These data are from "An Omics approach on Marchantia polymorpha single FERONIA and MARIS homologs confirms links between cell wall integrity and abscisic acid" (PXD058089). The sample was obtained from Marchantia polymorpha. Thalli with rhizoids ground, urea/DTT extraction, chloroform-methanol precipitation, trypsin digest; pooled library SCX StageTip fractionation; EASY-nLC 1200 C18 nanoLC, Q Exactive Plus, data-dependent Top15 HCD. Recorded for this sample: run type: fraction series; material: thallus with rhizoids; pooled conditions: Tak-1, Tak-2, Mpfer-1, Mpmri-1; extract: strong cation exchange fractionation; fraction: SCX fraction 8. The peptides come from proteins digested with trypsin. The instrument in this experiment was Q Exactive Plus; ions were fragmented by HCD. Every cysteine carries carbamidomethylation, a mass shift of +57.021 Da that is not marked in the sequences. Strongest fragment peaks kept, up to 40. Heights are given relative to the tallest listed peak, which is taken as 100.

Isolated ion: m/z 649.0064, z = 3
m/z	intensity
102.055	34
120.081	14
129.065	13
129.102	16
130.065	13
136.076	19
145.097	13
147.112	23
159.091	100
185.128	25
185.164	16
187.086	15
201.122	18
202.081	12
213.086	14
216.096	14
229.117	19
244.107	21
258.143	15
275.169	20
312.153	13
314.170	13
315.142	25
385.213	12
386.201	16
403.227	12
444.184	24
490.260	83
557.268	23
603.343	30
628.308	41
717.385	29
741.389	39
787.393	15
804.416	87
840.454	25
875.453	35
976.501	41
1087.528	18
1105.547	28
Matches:
  AGWELALVETASNLSQQK	99%
Chemical formula: C85H137N23O29 | Mass error: +1.1 ppm | Share of listed intensity explained: 88% | Bonds covered: 16 of 17 | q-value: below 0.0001 | Neutral mass: 1943.997 Da
Ions assigned:
102.055	34	immonium E
120.081	14	?
129.065	13	b2
129.102	16	y1-18
130.065	13	?
136.076	19	?
145.097	13	?
147.112	23	y1
159.091	100	immonium W
185.128	25	int(LA)
185.164	16	?
187.086	15	?
201.122	18	int(LS)
202.081	12	int(SN)
213.086	14	?
216.096	14	int(SQ)
229.117	19	int(VE)
244.107	21	int(GW)
258.143	15	y2-17
275.169	20	y2
312.153	13	?
314.170	13	int(ELA)
315.142	25	b3
385.213	12	?
386.201	16	y3-17
403.227	12	y3
444.184	24	b4
490.260	83	y4
557.268	23	b5
603.343	30	y5
628.308	41	b6
717.385	29	y6
741.389	39	b7
787.393	15	y7-17
804.416	87	y7
840.454	25	b8
875.453	35	y8
976.501	41	y9
1087.528	18	y10-18
1105.547	28	y10